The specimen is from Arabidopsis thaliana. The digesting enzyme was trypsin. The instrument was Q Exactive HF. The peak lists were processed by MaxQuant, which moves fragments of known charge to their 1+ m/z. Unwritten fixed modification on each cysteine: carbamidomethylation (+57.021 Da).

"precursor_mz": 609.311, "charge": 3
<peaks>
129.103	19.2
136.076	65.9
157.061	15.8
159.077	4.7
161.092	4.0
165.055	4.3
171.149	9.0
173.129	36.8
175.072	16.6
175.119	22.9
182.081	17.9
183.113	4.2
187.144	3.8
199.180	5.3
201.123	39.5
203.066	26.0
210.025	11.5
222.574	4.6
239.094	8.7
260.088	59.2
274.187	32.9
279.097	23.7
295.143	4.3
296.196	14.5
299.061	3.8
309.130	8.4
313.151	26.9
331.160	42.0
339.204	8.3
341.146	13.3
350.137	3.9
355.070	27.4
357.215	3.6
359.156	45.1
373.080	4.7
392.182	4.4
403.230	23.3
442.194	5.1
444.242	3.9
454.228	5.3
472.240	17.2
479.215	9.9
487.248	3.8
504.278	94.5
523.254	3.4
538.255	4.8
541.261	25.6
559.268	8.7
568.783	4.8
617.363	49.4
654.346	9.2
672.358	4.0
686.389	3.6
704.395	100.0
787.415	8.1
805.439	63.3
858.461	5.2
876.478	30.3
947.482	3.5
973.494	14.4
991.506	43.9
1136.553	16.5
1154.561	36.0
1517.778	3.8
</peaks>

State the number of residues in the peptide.
Residue count: 17.

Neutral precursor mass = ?
Using (m/z − 1.00728) × 3, the mass is 1824.911 Da.

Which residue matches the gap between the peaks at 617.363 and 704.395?
Spacing 87.032 -> serine (S), residue mass 87.032.

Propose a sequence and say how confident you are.
1. SDGVISIYDATSLTEVR - firm

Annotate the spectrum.
  136.08 imm(Y)
  173.13 IS-CO internal
  175.07 a2
  175.12 y1
  183.11 IS-H2O internal
  201.12 IS internal
  203.07 b2
  260.09 b3
  274.19 y2
  279.10 YD internal
  331.16 a4
  341.15 b4-H2O
  350.14 YDA internal
  357.22 GVIS internal
  359.16 b4
  392.18 IYD internal
  403.23 y3
  444.24 a5
  454.23 b5-H2O
  472.24 b5
  479.22 SIYD internal
  487.25 y4-NH3
  504.28 y4
  541.26 b6-H2O
  559.27 b6
  568.78 y10-H2O++
  617.36 y5
  654.35 b7-H2O
  672.36 b7
  686.39 y6-H2O
  704.40 y6
  805.44 y7
  858.46 y8-H2O
  876.48 y8
  973.49 y9-H2O
  991.51 y9
  1136.55 y10-H2O
  1154.56 y10

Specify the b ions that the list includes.
b2, b3, b4, b5, b6 and b7.

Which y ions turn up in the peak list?
y1, y2, y3, y4, y5, y6, y7, y8, y9 and y10.

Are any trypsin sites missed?
Zero.

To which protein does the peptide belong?
Eukaryotic translation initiation factor 2A (At1g73180, Q9CAT3), residues 56 to 72; the same sequence is also encoded elsewhere (other genes: 2).